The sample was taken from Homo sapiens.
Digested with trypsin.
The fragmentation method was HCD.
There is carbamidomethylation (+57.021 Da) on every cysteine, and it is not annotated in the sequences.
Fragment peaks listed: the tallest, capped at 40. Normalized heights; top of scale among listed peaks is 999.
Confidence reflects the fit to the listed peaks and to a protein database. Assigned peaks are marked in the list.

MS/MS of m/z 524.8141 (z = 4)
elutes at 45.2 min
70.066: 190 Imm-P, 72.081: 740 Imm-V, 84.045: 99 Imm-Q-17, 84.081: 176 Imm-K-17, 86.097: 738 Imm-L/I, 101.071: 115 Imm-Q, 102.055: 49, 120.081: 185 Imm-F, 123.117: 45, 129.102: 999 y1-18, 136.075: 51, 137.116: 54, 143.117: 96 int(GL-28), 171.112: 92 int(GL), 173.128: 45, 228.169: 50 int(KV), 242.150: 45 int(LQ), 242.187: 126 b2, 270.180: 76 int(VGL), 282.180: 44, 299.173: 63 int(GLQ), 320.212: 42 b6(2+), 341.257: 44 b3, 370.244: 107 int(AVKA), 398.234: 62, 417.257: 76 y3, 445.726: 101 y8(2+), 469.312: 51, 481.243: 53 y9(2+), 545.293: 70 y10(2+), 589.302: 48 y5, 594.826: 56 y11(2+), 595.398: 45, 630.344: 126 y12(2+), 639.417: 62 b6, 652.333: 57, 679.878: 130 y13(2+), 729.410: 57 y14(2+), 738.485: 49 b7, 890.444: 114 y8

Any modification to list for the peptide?
No, there is none to report.

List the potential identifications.
LKVGLQVVAVKAPGFGDNRK (0.99)

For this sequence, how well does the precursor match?
We calculate m/z 524.8139, so the error is +0.3 ppm.

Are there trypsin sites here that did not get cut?
The chain stayed uncut after K2, K11 and R19, which makes 3.

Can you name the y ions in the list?
y3, y5, y8, y9, y10, y11, y12, y13 and y14.

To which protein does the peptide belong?
60 kDa heat shock protein, mitochondrial (HSPD1, P10809), residues 291 to 310.